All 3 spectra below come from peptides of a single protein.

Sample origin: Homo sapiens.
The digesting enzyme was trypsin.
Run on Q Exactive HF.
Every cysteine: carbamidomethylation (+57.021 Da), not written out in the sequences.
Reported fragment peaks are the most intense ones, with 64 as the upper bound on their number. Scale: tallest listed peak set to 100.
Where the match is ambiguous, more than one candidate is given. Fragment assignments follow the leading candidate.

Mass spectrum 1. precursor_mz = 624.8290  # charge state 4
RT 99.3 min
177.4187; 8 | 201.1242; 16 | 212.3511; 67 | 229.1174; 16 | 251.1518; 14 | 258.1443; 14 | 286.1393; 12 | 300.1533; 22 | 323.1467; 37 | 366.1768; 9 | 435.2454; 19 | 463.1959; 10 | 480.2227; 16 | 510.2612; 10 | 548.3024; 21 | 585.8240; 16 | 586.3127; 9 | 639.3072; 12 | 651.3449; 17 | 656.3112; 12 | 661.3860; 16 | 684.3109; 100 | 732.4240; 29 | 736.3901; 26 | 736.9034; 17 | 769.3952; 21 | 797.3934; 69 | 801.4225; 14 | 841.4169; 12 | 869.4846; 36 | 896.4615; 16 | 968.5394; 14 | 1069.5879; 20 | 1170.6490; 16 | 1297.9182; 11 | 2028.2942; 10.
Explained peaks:
| m/z | ion |
|---|---|
| 548.3024 | y5 |
| 661.3860 | y6 +I |
| 732.4240 | y7 +A |
| 869.4846 | y8 +H |
| 435.2454 | y8(2+) |
| 968.5394 | y9 +V |
| 1069.5879 | y10 +T |
| 1170.6490 | y11 +T |
| 585.8240 | y11(2+) |
| 651.3449 | y12(2+) +M |
| 736.3901 | y14(2+) +GL |
| 251.1518 | b2 +IH |
| 366.1768 | b3 +D |
| 480.2227 | b4 +N |
| 684.3109 | b6 +FG |
| 797.3934 | b7 +I |
| 896.4615 | b8 +V |
| 258.1443 | y2-17 |
| 463.1959 | b4-17 |
| 656.3112 | a6 |
| 769.3952 | a7 |
| 201.1242 | int TV |
| 229.1174 | int VE |
| 286.1393 | int VEG |
| 300.1533 | int EGL |
Best candidate: IHDNFGIVEGLMTTVHAITATQK
Match confidence: 99%

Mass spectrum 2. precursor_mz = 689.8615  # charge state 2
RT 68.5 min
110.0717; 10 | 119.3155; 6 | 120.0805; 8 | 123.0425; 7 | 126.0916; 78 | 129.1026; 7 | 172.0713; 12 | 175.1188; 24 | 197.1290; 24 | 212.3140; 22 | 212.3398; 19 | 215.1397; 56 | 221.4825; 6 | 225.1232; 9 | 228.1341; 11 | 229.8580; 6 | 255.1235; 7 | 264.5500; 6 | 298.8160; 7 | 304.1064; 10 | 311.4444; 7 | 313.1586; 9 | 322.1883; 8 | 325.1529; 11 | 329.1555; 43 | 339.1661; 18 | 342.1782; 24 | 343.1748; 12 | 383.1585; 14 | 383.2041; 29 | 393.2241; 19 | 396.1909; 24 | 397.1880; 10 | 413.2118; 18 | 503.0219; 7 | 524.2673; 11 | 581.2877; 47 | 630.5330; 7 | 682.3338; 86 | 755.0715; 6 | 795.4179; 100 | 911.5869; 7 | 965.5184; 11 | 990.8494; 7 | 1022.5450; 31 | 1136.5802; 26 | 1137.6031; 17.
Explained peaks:
| m/z | ion |
|---|---|
| 175.1188 | y1 +R |
| 322.1883 | y2 +F |
| 393.2241 | y3 +A |
| 524.2673 | y4 +M |
| 581.2877 | y5 +G |
| 682.3338 | y6 +T |
| 795.4179 | y7 +L |
| 965.5184 | y8 +K[+42.0106] |
| 1022.5450 | y9 +G |
| 1136.5802 | y10 +N |
| 225.1232 | b2-18 |
| 339.1661 | b3-18 |
| 396.1909 | b4-18 |
| 215.1397 | a2 |
| 172.0713 | int NG |
| 228.1341 | int LN |
| 342.1782 | int NGK[+42.0106] |
| 120.0805 | imm F |
| 126.0916 | imm K(ac)-17 |
Best candidate: ELNGK[+42.0106]LTGMAFR
Match confidence: 99%

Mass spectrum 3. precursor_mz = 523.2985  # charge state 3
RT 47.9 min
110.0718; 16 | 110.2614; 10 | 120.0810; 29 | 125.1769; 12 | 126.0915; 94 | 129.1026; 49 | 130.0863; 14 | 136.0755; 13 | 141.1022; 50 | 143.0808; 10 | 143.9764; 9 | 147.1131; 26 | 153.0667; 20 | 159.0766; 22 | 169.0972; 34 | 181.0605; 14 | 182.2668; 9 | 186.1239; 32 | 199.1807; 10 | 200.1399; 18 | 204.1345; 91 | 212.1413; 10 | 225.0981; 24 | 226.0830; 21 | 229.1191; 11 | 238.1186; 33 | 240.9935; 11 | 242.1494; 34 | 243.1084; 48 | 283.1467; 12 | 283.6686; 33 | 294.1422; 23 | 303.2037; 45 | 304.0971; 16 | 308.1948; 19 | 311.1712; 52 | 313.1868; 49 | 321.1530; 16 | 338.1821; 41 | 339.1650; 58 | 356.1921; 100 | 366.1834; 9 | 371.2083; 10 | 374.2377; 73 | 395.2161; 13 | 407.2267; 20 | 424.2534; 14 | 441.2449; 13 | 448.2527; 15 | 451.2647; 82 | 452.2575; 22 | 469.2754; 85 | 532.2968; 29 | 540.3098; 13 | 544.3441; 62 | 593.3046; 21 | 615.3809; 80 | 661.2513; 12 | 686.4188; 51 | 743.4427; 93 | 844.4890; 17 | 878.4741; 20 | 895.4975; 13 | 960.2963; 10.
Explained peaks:
| m/z | ion |
|---|---|
| 147.1131 | y1 +K |
| 204.1345 | y2 +G |
| 303.2037 | y3 +V |
| 374.2377 | y4 +A |
| 544.3441 | y5 +K[+42.0106] |
| 615.3809 | y6 +A |
| 308.1948 | y6(2+) |
| 686.4188 | y7 +A |
| 743.4427 | y8 +G |
| 844.4890 | y9 +T |
| 243.1084 | b2 +QN |
| 356.1921 | b3 +I |
| 469.2754 | b4 +I |
| 129.1026 | y1-18 |
| 130.0863 | y1-17 |
| 186.1239 | y2-18 |
| 225.0981 | b2-18 |
| 226.0830 | b2-17 |
| 338.1821 | b3-18 |
| 339.1650 | b3-17 |
| 451.2647 | b4-18 |
| 141.1022 | int PA-28 |
| 143.0808 | int AA |
| 159.0766 | int AS |
| 169.0972 | int PA |
| 242.1494 | int AK[+42.0106] |
| 313.1868 | int AAK[+42.0106] |
| 126.0915 | imm K(ac)-17 |
Best candidate: QNIIPASTGAAK[+42.0106]AVGK
Match confidence: 99%

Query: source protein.
Glyceraldehyde-3-phosphate dehydrogenase (GAPDH, P04406).

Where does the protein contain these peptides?
IHDNFGIVEGLMTTVHAITATQK (164-186), QNIIPASTGAAKAVGK (204-219), ELNGKLTGMAFR (223-234).

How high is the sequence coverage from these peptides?
Coverage: 51 of 335 residues, 15%.